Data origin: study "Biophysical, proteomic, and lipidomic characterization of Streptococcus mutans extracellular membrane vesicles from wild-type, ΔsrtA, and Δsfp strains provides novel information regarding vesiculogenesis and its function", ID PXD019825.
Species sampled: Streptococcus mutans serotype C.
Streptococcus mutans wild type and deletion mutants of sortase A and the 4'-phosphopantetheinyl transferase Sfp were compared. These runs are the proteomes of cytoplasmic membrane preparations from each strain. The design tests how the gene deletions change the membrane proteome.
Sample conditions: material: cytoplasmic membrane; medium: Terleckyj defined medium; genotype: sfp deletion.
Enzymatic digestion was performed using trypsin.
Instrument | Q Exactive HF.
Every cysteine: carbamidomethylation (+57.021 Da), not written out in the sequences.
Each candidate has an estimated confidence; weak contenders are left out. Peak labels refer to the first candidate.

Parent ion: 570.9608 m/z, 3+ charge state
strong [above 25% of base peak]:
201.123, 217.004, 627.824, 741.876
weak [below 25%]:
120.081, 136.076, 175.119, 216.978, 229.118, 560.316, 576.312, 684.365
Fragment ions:
a2	201.12
y11²⁺	627.82
y13²⁺	741.88
y1	175.12
b2	229.12
y5	576.31
y12²⁺	684.37
imm F	120.08
Candidate peptides: {"DIDIPFEGIISNISR with a sodium ion in place of a proton (+21.982 Da) (unlocalised)": 0.40}
Measured neutral mass: 1709.861 Da